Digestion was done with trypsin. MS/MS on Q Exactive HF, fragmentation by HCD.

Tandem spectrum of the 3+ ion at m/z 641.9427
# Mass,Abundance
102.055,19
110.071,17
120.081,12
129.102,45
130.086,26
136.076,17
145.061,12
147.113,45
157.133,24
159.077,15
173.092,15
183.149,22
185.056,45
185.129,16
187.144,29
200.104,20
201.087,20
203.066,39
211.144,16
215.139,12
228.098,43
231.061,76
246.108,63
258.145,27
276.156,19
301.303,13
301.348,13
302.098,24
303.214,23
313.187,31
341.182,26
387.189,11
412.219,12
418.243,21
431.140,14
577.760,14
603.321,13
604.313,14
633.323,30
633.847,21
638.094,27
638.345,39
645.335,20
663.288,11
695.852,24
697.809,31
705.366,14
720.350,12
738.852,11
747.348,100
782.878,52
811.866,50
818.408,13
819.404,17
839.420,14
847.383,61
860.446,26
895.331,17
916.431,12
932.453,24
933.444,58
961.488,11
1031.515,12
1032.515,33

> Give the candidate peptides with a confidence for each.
{"DDAEVERLTCEEEEEK": "99%"}

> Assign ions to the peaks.
747.35 = y12^2, 231.06 = b2, 847.38 = y14^2, 811.87 = y13^2, 147.11 = y1, 129.10 = y1-18, 203.07 = a2, 697.81 = y11^2, 258.15 = y2-18, 130.09 = y1-17, 302.10 = b3, 102.06 = Imm-E, 276.16 = y2, 895.33 = y7, 431.14 = b4, 387.19 = y3-18, 663.29 = y5

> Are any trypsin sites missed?
1: after R7.